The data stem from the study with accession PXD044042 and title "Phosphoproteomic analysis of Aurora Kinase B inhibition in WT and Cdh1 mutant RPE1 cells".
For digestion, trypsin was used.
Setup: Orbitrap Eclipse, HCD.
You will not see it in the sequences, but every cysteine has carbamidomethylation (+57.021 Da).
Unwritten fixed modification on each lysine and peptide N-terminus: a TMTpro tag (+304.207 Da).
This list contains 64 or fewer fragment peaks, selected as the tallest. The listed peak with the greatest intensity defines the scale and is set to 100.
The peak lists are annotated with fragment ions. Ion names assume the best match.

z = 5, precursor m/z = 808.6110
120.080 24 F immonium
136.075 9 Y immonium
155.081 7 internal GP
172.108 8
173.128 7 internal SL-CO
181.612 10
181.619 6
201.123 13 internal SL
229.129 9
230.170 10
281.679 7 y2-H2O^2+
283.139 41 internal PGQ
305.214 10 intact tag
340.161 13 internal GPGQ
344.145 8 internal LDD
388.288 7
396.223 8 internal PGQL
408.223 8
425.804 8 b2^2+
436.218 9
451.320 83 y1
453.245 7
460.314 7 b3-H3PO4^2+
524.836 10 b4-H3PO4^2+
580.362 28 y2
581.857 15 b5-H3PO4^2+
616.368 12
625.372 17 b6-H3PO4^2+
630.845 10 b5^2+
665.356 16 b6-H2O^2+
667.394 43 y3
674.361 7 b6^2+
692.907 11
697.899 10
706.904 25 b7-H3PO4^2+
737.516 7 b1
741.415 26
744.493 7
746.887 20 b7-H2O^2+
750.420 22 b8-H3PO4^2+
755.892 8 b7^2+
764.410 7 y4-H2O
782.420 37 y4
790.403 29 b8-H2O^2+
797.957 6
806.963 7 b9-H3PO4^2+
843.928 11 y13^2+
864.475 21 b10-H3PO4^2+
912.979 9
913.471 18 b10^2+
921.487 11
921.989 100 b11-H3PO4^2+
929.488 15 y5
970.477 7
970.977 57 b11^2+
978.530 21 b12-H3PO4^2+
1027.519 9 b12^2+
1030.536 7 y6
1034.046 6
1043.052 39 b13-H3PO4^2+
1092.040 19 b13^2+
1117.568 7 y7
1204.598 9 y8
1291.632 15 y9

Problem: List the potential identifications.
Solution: KIS(+79.97)ENSYSLDDLEIGPGQLSSSTFDSEK - high

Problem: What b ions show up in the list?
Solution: b1, b2, b5, b6, b7, b10, b11, b12 and b13.

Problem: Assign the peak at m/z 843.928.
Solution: What appears at m/z 843.928 is y13^2+, namely the last 13 residues (PGQLSSSTFDSEK), charge 2+.

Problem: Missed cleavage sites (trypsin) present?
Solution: Uncut after K1; total 1.

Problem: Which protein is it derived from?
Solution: LIM domain and actin-binding protein 1 (LIMA1, Q9UHB6), residues 223 to 250.